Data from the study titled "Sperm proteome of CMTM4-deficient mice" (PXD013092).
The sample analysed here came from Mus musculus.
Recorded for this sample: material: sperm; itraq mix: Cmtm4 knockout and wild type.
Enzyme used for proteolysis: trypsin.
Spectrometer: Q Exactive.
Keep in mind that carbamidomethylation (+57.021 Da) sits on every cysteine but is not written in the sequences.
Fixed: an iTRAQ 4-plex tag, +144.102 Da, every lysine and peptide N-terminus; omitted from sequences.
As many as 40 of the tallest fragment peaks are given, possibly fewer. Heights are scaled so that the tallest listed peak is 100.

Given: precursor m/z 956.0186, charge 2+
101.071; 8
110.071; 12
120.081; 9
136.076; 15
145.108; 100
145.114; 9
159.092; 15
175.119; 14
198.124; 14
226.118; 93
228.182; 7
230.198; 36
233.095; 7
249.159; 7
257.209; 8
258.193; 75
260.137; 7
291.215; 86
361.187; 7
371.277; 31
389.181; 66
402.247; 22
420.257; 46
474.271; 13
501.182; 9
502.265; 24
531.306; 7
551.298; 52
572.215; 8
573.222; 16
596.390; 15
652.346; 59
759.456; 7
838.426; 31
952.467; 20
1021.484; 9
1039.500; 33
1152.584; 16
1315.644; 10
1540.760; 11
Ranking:
  ILPQYLSNWTMEK (prob. 0.99)
Modified residues: only the fixed ones
Explained intensity: 87%
Backbone bonds with an ion: 11 of 12
From protein: Apoptosis-inducing factor 1, mitochondrial (Aifm1, Q9Z0X1)
Residues: 342-354
Organism: Mus musculus
Observed mass: 1910.023 Da
Peak identities:
101.071; 8 imm Q
110.071; 12 ?
120.081; 9 ?
136.076; 15 imm Y
145.108; 100 tag ion
145.114; 9 ?
159.092; 15 imm W
175.119; 14 ?
198.124; 14 internal PQ-CO
226.118; 93 internal PQ
228.182; 7 ?
230.198; 36 a1
233.095; 7 internal TM
249.159; 7 ?
257.209; 8 ?
258.193; 75 b1
260.137; 7 ?
291.215; 86 y1
361.187; 7 ?
371.277; 31 b2
389.181; 66 internal PQY
402.247; 22 y2-H2O
420.257; 46 y2
474.271; 13 ?
501.182; 9 ?
502.265; 24 internal LPQY
531.306; 7 ?
551.298; 52 y3
572.215; 8 ?
573.222; 16 ?
596.390; 15 b4
652.346; 59 y4
759.456; 7 b5
838.426; 31 y5
952.467; 20 y6
1021.484; 9 y7-H2O
1039.500; 33 y7
1152.584; 16 y8
1315.644; 10 y9
1540.760; 11 y11